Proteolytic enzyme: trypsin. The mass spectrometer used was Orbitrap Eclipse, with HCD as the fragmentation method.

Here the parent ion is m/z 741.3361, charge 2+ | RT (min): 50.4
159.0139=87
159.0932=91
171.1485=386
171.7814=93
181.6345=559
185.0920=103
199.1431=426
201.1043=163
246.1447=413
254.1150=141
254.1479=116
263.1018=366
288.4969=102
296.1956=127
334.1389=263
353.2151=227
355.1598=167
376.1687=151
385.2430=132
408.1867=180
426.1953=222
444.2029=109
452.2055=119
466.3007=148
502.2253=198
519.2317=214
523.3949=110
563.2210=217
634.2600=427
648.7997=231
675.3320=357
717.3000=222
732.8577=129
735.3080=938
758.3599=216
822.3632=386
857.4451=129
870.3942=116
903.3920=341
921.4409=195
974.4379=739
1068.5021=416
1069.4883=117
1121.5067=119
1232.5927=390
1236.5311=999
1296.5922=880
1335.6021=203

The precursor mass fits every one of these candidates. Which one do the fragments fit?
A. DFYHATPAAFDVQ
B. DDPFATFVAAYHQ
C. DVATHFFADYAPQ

Option: A; peptide: DFYHATPAAFDVQ.

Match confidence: 99%
Fragment ions: y2 = 246.14, b2 = 263.10, internal-AFD = 334.14, b8++ = 452.21, internal-PAAFD = 502.23, internal-FYHA = 519.23, b4 = 563.22, b5 = 634.26, b6-H2O = 717.30, b6 = 735.31, b8 = 903.39, b9 = 974.44, b10 = 1121.51, b11 = 1236.53, b12 = 1335.60